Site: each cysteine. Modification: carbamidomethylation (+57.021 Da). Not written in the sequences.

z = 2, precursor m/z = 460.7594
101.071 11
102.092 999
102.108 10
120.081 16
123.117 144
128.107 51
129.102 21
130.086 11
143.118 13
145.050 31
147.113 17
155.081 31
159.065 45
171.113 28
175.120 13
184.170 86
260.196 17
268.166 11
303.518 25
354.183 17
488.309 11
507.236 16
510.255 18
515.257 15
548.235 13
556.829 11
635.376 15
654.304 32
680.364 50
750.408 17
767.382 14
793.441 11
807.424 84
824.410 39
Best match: IGDFVEIK - 0.90
PTMs: none
Chemical formula: C43H69N9O13
Precursor error: +3.0 ppm
Source protein: Bifunctional protein GlmU (glmU, A0ABT6TUH7)
Location: 343-350
Neutral mass: 919.504 Da
Order taken from the database: V5-E6
Fragment assignments: y1 147.113 | y2 260.196 | y4 488.309 | y5 635.376 | y6 750.408 | y7 807.424 | b2 171.113 | y1-H2O 129.102 | y1-NH3 130.086 | a2 143.118 | Imm-F 120.081

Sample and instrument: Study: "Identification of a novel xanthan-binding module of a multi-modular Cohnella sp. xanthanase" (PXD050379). The origin of the sample is Cohnella sp. Sample details: strain: 56 VKM B-36720; genome: JAZDQE000000000; material: culture supernatant (secretome); extract: in-gel tryptic digest. The protein sample was treated with trypsin for digestion. Data were collected with HCD fragmentation on Q Exactive HF.